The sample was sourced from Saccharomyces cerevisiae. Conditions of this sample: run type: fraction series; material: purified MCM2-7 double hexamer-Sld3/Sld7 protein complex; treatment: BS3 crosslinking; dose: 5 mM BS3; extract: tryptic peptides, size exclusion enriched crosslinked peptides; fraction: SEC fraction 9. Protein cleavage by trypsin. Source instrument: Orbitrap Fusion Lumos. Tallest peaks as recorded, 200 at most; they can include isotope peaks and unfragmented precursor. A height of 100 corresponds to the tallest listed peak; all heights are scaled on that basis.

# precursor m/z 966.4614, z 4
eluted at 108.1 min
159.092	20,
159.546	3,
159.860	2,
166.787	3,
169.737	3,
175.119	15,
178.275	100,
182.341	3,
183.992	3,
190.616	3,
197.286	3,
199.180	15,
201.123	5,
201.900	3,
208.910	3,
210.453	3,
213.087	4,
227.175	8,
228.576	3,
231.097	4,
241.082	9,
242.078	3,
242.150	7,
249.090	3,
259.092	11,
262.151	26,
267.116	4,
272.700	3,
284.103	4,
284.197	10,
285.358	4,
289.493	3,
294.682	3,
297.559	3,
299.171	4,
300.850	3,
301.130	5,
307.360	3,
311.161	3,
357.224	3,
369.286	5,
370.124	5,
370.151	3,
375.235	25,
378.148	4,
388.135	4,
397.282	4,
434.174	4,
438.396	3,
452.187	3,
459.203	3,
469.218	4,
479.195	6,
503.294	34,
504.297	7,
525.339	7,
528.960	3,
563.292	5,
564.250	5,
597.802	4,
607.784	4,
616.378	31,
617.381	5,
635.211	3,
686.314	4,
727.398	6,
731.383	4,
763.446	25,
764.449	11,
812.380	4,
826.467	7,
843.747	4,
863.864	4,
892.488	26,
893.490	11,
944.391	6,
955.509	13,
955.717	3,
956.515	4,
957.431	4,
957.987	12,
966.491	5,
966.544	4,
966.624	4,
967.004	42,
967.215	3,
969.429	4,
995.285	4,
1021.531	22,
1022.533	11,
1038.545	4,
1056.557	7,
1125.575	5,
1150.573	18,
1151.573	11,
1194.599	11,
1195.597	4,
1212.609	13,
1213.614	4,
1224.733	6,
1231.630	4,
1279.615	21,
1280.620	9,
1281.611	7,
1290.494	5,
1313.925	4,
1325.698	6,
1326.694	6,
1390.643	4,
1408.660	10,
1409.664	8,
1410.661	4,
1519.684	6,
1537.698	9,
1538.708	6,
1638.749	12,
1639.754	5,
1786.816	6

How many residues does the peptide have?
Its length is 33 residues.

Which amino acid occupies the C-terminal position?
Residue: arginine (R).

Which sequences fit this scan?
ILGIQSDVETSSIWNSVTM(ox)FTEEEEEEFLQLSR
Estimated probability: 0.98
Runners-up: none

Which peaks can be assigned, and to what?
Imm-W 159.092 | y1 175.119 | a2 199.180 | int(SI) 201.123 | int(ET-H2O) 213.087 | b2 227.175 | int(ET) 231.097 | int(EE-H2O) 241.082 | int(IQ) 242.150 | int(TM(ox)) 249.090 | int(EE) 259.092 | y2 262.151 | b3 284.197 | int(GIQ) 299.171 | int(WN) 301.130 | y3-H2O 357.224 | a4 369.286 | int(EEE-H2O) 370.124 | y3 375.235 | int(EEE) 388.135 | b4 397.282 | y4 503.294 | y4 13C 504.297 | b5 525.339 | y5 616.378 | y5 13C 617.381 | b7 727.398 | y6 763.446 | y6 13C 764.449 | b8 826.467 | y7 892.488 | y7 13C 893.490 | b9 955.509 | b9 13C 956.515 | y8 1021.531 | y8 13C 1022.533 | b10-H2O 1038.545 | b10 1056.557 | b11-H2O 1125.575 | y9 1150.573 | y9 13C 1151.573 | b12-H2O 1212.609 | b12-H2O 13C 1213.614 | y10 1279.615 | y10 13C 1280.620 | b13-H2O 1325.698 | b13-H2O 13C 1326.694 | y11-H2O 1390.643 | y11 1408.660 | y11 13C 1409.664 | y11 13C2 1410.661 | y12-H2O 1519.684 | y12 1537.698 | y12 13C 1538.708 | y13 1638.749 | y13 13C 1639.754

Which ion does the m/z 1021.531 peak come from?
For m/z 1021.531, the assignment is y8: the last 8 residues (EEFLQLSR), charge 1+.

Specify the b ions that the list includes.
b2, b3, b4, b5, b7, b8, b9 and b10.